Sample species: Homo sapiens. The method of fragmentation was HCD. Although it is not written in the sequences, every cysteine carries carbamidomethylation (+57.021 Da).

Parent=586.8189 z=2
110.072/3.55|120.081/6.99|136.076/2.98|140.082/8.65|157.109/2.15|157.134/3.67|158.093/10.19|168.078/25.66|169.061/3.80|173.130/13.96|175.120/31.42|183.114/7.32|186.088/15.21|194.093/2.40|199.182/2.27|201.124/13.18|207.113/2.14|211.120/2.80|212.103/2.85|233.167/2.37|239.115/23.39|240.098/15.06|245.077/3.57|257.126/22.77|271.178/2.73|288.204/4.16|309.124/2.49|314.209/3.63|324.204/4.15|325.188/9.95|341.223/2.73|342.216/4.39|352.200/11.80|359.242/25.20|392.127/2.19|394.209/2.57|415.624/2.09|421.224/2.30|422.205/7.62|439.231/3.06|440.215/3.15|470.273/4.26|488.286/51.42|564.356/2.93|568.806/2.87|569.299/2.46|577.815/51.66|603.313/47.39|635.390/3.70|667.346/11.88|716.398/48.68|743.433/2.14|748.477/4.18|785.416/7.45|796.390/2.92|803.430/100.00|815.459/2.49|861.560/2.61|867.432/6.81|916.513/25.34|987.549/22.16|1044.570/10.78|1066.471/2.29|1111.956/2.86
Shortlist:
1. QGALSLDEALR (99%)
PTMs: none
Chemical formula: C49H85N15O18
Precursor mass error: +3.0 ppm
Protein: Archaemetzincin-1 (AMZ1, Q400G9)
Protein positions: 280-290
Organism: Homo sapiens
Residues whose order the peaks leave open: none
Fragment annotation:
110.072/3.55 = ?|120.081/6.99 = ?|136.076/2.98 = ?|140.082/8.65 = ?|157.109/2.15 = y1-H2O|157.134/3.67 = ?|158.093/10.19 = a2|168.078/25.66 = b2-H2O|169.061/3.80 = b2-NH3|173.130/13.96 = internal LS-CO|175.120/31.42 = y1|183.114/7.32 = internal LS-H2O|186.088/15.21 = b2|194.093/2.40 = ?|199.182/2.27 = ?|201.124/13.18 = internal LS|207.113/2.14 = ?|211.120/2.80 = ?|212.103/2.85 = ?|233.167/2.37 = ?|239.115/23.39 = b3-H2O|240.098/15.06 = b3-NH3|245.077/3.57 = internal DE|257.126/22.77 = b3|271.178/2.73 = y2-NH3|288.204/4.16 = y2|309.124/2.49 = ?|314.209/3.63 = internal LSL|324.204/4.15 = ?|325.188/9.95 = ?|341.223/2.73 = ?|342.216/4.39 = y3-NH3|352.200/11.80 = b4-H2O|359.242/25.20 = y3|392.127/2.19 = ?|394.209/2.57 = ?|415.624/2.09 = ?|421.224/2.30 = ?|422.205/7.62 = ?|439.231/3.06 = b5-H2O|440.215/3.15 = b5-NH3|470.273/4.26 = y4-H2O|488.286/51.42 = y4|564.356/2.93 = ?|568.806/2.87 = ?|569.299/2.46 = ?|577.815/51.66 = precursor-H2O(2+)|603.313/47.39 = y5|635.390/3.70 = ?|667.346/11.88 = b7-H2O|716.398/48.68 = y6|743.433/2.14 = ?|748.477/4.18 = ?|785.416/7.45 = y7-H2O|796.390/2.92 = b8-H2O|803.430/100.00 = y7|815.459/2.49 = ?|861.560/2.61 = ?|867.432/6.81 = b9-H2O|916.513/25.34 = y8|987.549/22.16 = y9|1044.570/10.78 = y10|1066.471/2.29 = ?|1111.956/2.86 = ?